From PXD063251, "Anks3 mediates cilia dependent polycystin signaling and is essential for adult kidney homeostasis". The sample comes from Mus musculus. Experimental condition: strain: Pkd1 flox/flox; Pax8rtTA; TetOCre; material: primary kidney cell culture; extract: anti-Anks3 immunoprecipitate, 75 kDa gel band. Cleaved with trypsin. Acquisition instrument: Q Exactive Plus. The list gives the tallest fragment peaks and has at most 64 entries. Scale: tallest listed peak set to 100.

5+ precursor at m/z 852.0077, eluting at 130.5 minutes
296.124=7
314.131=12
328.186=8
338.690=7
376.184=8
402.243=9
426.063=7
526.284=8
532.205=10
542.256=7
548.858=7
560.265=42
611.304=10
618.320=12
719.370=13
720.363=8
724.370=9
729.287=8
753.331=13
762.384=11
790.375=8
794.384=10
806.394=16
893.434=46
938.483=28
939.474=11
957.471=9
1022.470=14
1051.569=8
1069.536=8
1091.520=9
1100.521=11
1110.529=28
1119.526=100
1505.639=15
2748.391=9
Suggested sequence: VVEPSETLTIVSETPTEVHPEPSPSTMDFPESSTTDVQR
Confidence in the match: 60%
Neutral mass: 4255.002 Da
Explained peaks:
1119.526,y10
893.434,y8
560.265,y10 2+
938.483,b9-H2O
806.394,y7
1022.470,y9
719.370,y6
618.320,y5
314.131,internal EPS
532.205,internal PSTMD
402.243,y3
1051.569,b10-H2O
328.186,b3
296.124,internal EPS-H2O